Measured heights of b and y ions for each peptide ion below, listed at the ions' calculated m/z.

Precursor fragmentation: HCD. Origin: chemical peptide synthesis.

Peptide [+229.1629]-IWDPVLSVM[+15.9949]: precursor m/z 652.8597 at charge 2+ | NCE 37
peak 166.0532 I=56 [y1]
peak 265.1216 I=15 [y2]
peak 343.2543 I=15 [b1]
peak 352.1537 I=3 [y3]
peak 465.2378 I=1 [y4]
peak 529.3336 I=9 [b2]
peak 644.3605 I=100 [b3]
peak 741.4133 I=27 [b4]
peak 840.4817 I=43 [b5]
peak 953.5658 I=11 [b6]
peak 1040.5978 I=8 [b7]

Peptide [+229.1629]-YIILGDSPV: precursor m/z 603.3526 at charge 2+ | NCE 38
peak 118.0863 I=1 [y1]
peak 215.1390 I=100 [y2]
peak 302.1711 I=6 [y3]
peak 393.2336 I=23 [b1]
peak 506.3176 I=39 [b2]
peak 619.4017 I=51 [b3]
peak 732.4857 I=22 [b4]
peak 789.5072 I=9 [b5]
peak 904.5341 I=39 [b6]
peak 991.5662 I=15 [b7]

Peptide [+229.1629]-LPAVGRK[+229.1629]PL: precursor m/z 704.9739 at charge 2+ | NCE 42
peak 343.2543 I=100 [b1]
peak 412.2712 I=4 [b6^2+]
peak 440.3070 I=4 [b2]
peak 511.3441 I=11 [b3]
peak 533.8503 I=26 [y8^2+]
peak 586.4125 I=14 [y3]
peak 590.9001 I=4 [b7^2+]
peak 610.4125 I=7 [b4]
peak 639.4265 I=1 [b8^2+]
peak 667.4340 I=4 [b5]
peak 742.5137 I=2 [y4]
peak 799.5352 I=5 [y5]
peak 823.5352 I=8 [b6]
peak 898.6036 I=3 [y6]
peak 969.6407 I=5 [y7]
peak 1066.6935 I=82 [y8]
peak 1180.7931 I=4 [b7]

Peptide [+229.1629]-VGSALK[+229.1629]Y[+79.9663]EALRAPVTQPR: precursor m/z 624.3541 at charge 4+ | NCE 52
peak 175.1190 I=84 [y1]
peak 272.1717 I=90 [y2]
peak 329.2386 I=63 [b1]
peak 349.2032 I=6 [y6^2+]
peak 386.2601 I=57 [b2]
peak 400.2303 I=17 [y3]
peak 462.7723 I=5 [y8^2+]
peak 473.2921 I=74 [b3]
peak 501.2780 I=53 [y4]
peak 507.8392 I=75 [b6^2+]
peak 519.3143 I=5 [y9^2+]
peak 544.3292 I=100 [b4]
peak 554.8329 I=13 [y10^2+]
peak 576.3268 I=14 [b11^3+]
peak 600.3464 I=29 [y5]
peak 619.3542 I=7 [y11^2+]
peak 657.4133 I=42 [b5]
peak 693.8754 I=28 [b8^2+]
peak 697.3992 I=89 [y6]
peak 729.3939 I=9 [b9^2+]
peak 768.4363 I=52 [y7]
peak 785.9360 I=5 [b10^2+]

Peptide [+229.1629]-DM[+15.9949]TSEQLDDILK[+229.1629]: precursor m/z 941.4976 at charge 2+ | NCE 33
peak 345.1971 I=47 [b1]
peak 376.2757 I=100 [y1]
peak 489.3598 I=52 [y2]
peak 492.2325 I=9 [b2]
peak 593.2802 I=8 [b3]
peak 602.4438 I=82 [y3]
peak 680.3123 I=7 [b4]
peak 717.4708 I=69 [y4]
peak 809.3549 I=14 [b5]
peak 832.4977 I=25 [y5]
peak 937.4135 I=16 [b6]
peak 945.5818 I=21 [y6]
peak 1050.4974 I=8 [b7]
peak 1073.6404 I=15 [y7]
peak 1165.5244 I=18 [b8]
peak 1202.6830 I=8 [y8]
peak 1280.5514 I=29 [b9]
peak 1289.7150 I=22 [y9]
peak 1390.7627 I=8 [y10]
peak 1393.6355 I=5 [b10]
peak 1506.7195 I=7 [b11]
peak 1537.7981 I=2 [y11]

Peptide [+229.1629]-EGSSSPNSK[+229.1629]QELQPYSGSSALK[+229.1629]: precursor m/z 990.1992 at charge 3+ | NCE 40
peak 359.2128 I=30 [b1]
peak 376.2757 I=79 [y1]
peak 416.2343 I=13 [b2]
peak 489.3598 I=39 [y2]
peak 503.2663 I=19 [b3]
peak 560.3969 I=23 [y3]
peak 569.8189 I=1 [y9^2+]
peak 590.2983 I=25 [b4]
peak 647.4290 I=24 [y4]
peak 666.8616 I=22 [b9^2+]
peak 677.3303 I=35 [b5]
peak 730.8909 I=34 [b10^2+]
peak 734.4610 I=15 [y5]
peak 774.3831 I=1 [b6]
peak 791.4824 I=29 [y6]
peak 795.4122 I=90 [b11^2+]
peak 851.9542 I=37 [b12^2+]
peak 878.5145 I=43 [y7]
peak 888.4260 I=14 [b7]
peak 915.9835 I=46 [b13^2+]
peak 964.5099 I=2 [b14^2+]
peak 975.4581 I=9 [b8]
peak 997.5698 I=2 [y14^2+]
peak 1041.0858 I=1 [y15^2+]
peak 1041.5778 I=19 [y8]
peak 1046.0416 I=3 [b15^2+]
peak 1089.5576 I=2 [b16^2+]
peak 1138.6306 I=100 [y9]
peak 1146.6337 I=5 [y17^2+]
peak 1161.5844 I=3 [b18^2+]
peak 1240.6189 I=1 [b20^2+]
peak 1266.6891 I=7 [y10]
peak 1305.6924 I=6 [y21^2+]
peak 1332.7159 I=5 [b9]
peak 1379.7732 I=5 [y11]
peak 1460.7745 I=3 [b10]
peak 1508.8158 I=3 [y12]
peak 1589.8171 I=6 [b11]
peak 1636.8744 I=2 [y13]
peak 1702.9012 I=2 [b12]
peak 1830.9597 I=3 [b13]

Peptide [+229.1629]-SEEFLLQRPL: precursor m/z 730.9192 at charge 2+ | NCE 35
peak 229.1547 I=53 [y2]
peak 317.2022 I=17 [b1]
peak 385.2558 I=10 [y3]
peak 446.2448 I=21 [b2]
peak 513.3143 I=9 [y4]
peak 575.2874 I=33 [b3]
peak 616.8455 I=100 [b8^2+]
peak 626.3984 I=10 [y5]
peak 665.3718 I=10 [b9^2+]
peak 722.3558 I=49 [b4]
peak 739.4825 I=11 [y6]
peak 835.4399 I=69 [b5]
peak 886.5509 I=21 [y7]
peak 948.5240 I=38 [b6]
peak 1015.5935 I=18 [y8]
peak 1076.5825 I=20 [b7]
peak 1144.6361 I=11 [y9]

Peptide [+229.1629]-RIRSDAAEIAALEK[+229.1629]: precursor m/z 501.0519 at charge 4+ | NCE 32
peak 309.7048 I=10 [y3^2+]
peak 345.2234 I=1 [y4^2+]
peak 376.2757 I=58 [y1]
peak 376.8823 I=18 [b8^3+]
peak 414.5770 I=16 [b9^3+]
peak 429.2614 I=8 [b5^2+]
peak 438.2560 I=28 [b10^3+]
peak 461.9351 I=10 [b11^3+]
peak 500.2985 I=3 [b7^2+]
peak 501.8053 I=6 [y7^2+]
peak 505.3183 I=99 [y2]
peak 564.8198 I=66 [b8^2+]
peak 618.4024 I=29 [y3]
peak 621.3618 I=44 [b9^2+]
peak 656.8804 I=84 [b10^2+]
peak 689.4395 I=13 [y4]
peak 692.3989 I=100 [b11^2+]
peak 748.9410 I=9 [b12^2+]
peak 760.4766 I=2 [y5]

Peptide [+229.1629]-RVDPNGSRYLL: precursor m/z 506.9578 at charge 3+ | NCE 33
peak 132.1019 I=1 [y1]
peak 300.6870 I=100 [b3^2+]
peak 708.4039 I=1 [y6]
peak 919.4996 I=22 [y8]

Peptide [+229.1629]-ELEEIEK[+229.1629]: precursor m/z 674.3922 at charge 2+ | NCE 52
peak 359.2128 I=100 [b1]
peak 376.2757 I=21 [y1]
peak 472.2969 I=26 [b2]
peak 505.3183 I=8 [y2]
peak 601.3395 I=30 [b3]
peak 618.4024 I=3 [y3]
peak 730.3821 I=16 [b4]
peak 843.4661 I=1 [b5]